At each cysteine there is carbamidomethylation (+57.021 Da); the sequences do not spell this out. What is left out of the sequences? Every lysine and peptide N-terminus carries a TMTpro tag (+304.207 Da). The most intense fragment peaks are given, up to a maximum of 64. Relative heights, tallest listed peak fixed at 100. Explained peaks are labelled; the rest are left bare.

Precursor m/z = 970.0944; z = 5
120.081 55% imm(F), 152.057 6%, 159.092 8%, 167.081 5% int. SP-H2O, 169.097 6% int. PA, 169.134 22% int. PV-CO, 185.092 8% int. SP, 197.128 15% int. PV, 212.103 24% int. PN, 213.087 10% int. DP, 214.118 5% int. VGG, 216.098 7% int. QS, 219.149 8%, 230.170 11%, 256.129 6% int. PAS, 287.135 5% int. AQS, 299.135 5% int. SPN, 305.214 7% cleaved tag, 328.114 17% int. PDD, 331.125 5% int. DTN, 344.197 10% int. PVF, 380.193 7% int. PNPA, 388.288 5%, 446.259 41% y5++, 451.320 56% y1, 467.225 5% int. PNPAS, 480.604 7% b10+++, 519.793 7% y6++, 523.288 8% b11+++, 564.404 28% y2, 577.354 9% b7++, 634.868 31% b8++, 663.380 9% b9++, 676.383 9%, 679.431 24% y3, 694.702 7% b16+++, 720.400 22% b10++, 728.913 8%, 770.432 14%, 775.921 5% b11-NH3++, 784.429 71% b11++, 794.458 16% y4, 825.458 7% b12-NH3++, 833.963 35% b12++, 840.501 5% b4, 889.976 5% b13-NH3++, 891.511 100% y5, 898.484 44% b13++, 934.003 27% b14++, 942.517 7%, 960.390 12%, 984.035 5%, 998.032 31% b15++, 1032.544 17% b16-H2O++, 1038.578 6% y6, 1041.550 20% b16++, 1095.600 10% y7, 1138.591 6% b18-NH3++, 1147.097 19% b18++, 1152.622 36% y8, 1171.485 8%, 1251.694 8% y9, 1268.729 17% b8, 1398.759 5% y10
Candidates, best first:
- HRIELTVDGNQVEAQSPNPASTSADTNDPVFVGGFPDDLK - 99%
Modifications: only the fixed ones
Error: +0.3 ppm
Backbone bonds with an ion: 22 of 39
Taxon: Homo sapiens
Neutral mass: 4845.436 Da
Residues whose order the peaks leave open: H1-E4, L5-V7, P17-N18, P19-V30

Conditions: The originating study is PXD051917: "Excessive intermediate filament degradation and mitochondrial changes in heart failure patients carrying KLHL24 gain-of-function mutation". The sample was obtained from Homo sapiens. The protease here was trypsin. Fragmentation: HCD; instrument: Orbitrap Exploris 480.